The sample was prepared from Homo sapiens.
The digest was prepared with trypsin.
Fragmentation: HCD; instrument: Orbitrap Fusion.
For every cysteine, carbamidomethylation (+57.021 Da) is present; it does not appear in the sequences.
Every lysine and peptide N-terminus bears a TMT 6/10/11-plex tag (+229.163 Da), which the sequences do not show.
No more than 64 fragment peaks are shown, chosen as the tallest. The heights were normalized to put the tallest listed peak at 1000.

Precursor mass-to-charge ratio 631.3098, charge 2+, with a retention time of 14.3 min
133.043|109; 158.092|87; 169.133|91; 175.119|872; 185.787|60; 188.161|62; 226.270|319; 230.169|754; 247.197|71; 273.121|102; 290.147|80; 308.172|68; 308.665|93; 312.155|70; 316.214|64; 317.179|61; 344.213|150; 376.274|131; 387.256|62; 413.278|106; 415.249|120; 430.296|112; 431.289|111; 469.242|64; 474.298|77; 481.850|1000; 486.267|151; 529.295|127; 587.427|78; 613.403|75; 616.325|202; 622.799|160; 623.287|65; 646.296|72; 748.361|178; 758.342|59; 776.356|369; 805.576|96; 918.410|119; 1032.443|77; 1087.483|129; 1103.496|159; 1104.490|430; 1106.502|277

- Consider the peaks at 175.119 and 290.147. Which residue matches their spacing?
  Gap 115.028: aspartate (D), residue mass 115.027.

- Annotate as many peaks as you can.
  y1 = 175.12, whole tag = 230.17, b5 = 776.36, b4 = 616.33, a5 = 748.36, p-17(2+) = 622.80, y4 = 486.27, b1 = 344.21, b3 = 529.30, b2 = 415.25, y8 = 918.41, imm. C(cam) = 133.04, y2-17 = 273.12, y1-17 = 158.09, y2 = 290.15, y5 = 646.30, PVD internal = 312.16, y4-17 = 469.24, a1 = 316.21, a2 = 387.26, b5-18 = 758.34

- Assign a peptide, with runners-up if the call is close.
  NANSCPVDR (very strong)

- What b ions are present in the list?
  b1, b2, b3, b4 and b5.